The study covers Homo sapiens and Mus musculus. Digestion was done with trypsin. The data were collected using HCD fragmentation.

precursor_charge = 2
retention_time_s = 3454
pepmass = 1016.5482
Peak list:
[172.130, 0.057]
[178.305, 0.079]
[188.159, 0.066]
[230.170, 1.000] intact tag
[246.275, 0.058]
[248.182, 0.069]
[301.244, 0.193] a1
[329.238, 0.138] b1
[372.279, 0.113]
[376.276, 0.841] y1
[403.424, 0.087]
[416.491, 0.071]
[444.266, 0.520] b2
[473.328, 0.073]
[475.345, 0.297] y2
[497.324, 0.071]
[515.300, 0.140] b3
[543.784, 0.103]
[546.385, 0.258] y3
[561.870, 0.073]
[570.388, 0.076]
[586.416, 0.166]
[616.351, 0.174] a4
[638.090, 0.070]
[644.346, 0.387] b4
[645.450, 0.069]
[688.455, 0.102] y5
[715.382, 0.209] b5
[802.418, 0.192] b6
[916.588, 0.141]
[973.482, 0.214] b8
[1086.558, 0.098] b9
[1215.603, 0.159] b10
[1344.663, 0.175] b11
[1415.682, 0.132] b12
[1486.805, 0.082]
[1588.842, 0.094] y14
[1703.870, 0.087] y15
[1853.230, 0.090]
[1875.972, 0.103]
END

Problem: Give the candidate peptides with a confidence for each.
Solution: (tmt)-VDAEASGNLEEAAAVK(tmt)
Certainty: 0.99

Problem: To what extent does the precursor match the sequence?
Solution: The mass error is -3.5 ppm, as the calculated m/z is 1016.5518.